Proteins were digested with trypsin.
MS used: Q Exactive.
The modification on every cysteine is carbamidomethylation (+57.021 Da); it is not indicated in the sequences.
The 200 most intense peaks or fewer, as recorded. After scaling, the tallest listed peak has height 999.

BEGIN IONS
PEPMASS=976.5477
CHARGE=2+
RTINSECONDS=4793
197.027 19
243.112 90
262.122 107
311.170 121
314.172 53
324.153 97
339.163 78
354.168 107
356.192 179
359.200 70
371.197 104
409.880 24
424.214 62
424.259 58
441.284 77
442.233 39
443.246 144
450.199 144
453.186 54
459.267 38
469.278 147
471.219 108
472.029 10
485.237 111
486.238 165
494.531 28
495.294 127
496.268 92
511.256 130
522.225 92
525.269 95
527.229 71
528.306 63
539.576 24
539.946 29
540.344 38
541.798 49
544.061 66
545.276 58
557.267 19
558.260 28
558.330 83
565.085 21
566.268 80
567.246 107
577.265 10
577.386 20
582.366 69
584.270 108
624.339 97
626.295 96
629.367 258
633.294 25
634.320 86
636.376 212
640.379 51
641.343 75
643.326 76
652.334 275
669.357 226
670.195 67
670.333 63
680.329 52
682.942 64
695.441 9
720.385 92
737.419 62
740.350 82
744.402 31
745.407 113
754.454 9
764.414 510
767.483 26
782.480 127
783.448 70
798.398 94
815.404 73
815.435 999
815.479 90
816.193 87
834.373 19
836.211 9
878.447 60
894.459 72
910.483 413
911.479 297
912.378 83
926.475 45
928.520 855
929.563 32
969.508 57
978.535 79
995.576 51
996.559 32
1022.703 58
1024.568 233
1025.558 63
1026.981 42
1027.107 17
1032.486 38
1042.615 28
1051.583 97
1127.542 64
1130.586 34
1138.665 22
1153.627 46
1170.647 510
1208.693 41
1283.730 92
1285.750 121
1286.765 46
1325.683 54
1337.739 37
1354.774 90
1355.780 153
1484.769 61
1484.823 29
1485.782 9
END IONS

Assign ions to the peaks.
459.267 y4, 558.330 y5, 629.367 y6, 744.402 y7, 815.435 y8, 928.520 y9, 1170.647 y11, 1283.730 y12, 1354.774 y13, 356.192 b3, 469.278 b4, 669.357 b6, 1024.568 b9, 1208.693 b11, 1153.627 y11-NH3, 1337.739 y13-NH3, 339.163 b3-NH3, 652.334 b6-NH3, 894.459 b8-NH3, 441.284 a4, 314.172 LEA internal, 485.237 NQLE internal

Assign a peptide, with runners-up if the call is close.
1. LNQLEALEILADAVVNAR - 99%

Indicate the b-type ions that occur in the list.
b3, b4, b6, b9 and b11.

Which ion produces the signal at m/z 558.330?
The peak at m/z 558.330 is y5: the last 5 residues (VVNAR), charge 1+.

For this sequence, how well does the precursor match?
The theoretical value, m/z 976.5442, yields a relative error of +3.6 ppm.